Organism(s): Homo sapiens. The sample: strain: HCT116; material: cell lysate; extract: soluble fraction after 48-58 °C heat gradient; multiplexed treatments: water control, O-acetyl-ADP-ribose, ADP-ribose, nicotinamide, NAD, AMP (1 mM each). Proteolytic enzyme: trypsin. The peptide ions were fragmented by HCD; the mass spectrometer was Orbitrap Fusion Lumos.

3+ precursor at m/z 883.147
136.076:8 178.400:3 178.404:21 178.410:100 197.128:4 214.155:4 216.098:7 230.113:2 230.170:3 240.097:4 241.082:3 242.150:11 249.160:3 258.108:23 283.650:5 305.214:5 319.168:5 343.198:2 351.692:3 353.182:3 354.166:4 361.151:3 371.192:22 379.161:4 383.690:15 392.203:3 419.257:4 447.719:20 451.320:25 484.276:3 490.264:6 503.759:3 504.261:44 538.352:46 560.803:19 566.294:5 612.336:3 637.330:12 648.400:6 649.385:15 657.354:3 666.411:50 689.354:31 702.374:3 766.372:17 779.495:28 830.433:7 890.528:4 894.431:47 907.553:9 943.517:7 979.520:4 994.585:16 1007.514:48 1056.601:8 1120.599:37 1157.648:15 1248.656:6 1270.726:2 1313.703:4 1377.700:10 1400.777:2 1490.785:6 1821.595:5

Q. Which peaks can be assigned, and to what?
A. 451.320 is y1 +K(tmtpro), 538.352 is y2 +S, 666.411 is y3 +Q, 779.495 is y4 +I, 907.553 is y5 +Q, 994.585 is y6 +S, 1157.648 is y7 +Y, 1270.726 is y8 +I, 419.257 is b1 +(tmtpro)-N, 566.294 is b2 +M(ox), 637.330 is b3 +A, 766.372 is b4 +E, 894.431 is b5 +Q, 1007.514 is b6 +I, 1120.599 is b7 +I, 1248.656 is b8 +Q, 1377.700 is b9 +E, 1490.785 is b10 +I, 648.400 is y3-H2O, 649.385 is y3-NH3, 890.528 is y5-NH3, 702.374 is b4-CH4SO, 830.433 is b5-CH4SO, 943.517 is b6-CH4SO, 1056.601 is b7-CH4SO, 1313.703 is b9-CH4SO, 979.520 is a6, 214.155 is int. QI-CO, 216.098 is int. SQ, 230.113 is int. EQ-CO, 240.097 is int. EQ-H2O, 242.150 is int. QI, 258.108 is int. EQ, 353.182 is int. EQI-H2O, 361.151 is int. YSQ-H2O, 371.192 is int. EQI, 379.161 is int. YSQ, 484.276 is int. EQII, 136.076 is Imm-Y, 305.214 is cleaved tag

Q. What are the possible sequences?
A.
1) (tmtpro)-NM(ox)AEQIIQEIYSQIQSK(tmtpro) | near certain, 99%